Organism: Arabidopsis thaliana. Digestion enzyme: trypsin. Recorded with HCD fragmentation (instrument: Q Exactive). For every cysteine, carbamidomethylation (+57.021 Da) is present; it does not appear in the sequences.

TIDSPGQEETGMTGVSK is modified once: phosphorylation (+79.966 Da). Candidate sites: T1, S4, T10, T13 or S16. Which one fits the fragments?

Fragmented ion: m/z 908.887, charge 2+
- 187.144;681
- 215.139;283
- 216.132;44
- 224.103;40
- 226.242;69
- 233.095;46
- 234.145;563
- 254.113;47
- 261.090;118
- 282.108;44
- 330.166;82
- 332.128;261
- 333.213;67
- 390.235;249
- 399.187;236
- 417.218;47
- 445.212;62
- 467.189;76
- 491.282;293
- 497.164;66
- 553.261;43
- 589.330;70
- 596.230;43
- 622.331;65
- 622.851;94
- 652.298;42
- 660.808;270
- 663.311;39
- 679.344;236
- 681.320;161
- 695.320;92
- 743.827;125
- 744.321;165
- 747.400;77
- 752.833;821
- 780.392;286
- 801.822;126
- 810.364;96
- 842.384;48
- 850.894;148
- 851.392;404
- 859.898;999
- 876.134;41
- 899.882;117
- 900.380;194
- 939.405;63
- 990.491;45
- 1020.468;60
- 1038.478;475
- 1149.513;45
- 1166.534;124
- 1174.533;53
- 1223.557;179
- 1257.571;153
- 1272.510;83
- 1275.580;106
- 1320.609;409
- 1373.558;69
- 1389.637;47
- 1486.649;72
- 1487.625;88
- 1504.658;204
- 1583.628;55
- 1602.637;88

For b2 at 215.139, y15 2+ at 801.822 and y15 at 1602.637, S4 gives a match and placement on T1 gives none. The ions y8 at 780.392, y10 at 1038.478 and y13 at 1320.609 fit S4 and not T10. On the basis of y5 at 491.282, y10 at 1038.478 and y13 at 1320.609, the site that fits is S4, not T13. The position is S4, as in TIDS[Phospho]PGQEETGMTGVSK.

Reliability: almost certain
Explained peaks: a2 187.144, b2 215.139, y2-H2O 216.132, MT internal 233.095, y2 234.145, b3 330.166, y3 333.213, y4 390.235, b4-H3PO4 399.187, y5 491.282, b4 497.164, b6-H3PO4 553.261, y13-NH3 2+ 652.298, y13 2+ 660.808, y7 679.344, b7-H3PO4 681.320, y14-H3PO4 2+ 695.320, y15-H3PO4 2+ 752.833, y8 780.392, y15 2+ 801.822, b8-H3PO4 810.364, precursor-H3PO4 2+ 859.898, precursor-H2O 2+ 899.882, precursor-NH3 2+ 900.380, b9-H3PO4 939.405, y10-H2O 1020.468, y10 1038.478, y11-NH3 1149.513, y11 1166.534, y12 1223.557, y13 1320.609, y14-H3PO4 1389.637, y15-H3PO4 1504.658, b15 1583.628, y15 1602.637